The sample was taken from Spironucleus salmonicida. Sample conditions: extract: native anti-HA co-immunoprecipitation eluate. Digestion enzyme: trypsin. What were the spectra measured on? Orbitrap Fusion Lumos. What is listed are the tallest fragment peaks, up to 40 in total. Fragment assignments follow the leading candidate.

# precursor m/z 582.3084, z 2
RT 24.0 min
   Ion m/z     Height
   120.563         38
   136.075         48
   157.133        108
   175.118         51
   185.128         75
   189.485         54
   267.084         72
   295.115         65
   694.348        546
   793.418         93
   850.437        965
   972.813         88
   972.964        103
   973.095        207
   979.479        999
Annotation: 136.08: imm(Y), 157.13: a2, 175.12: y1, 185.13: b2, 694.35: y5, 793.42: y6, 850.44: y7, 979.48: y8
Putative peptide: AIEGVYNELR
Certainty: near certain, 99%
Modifications: none | Elemental formula: C51H82N14O17 | Monoisotopic mass: 1162.5982 Da | Order taken from the database: A1-I2, Y6-L9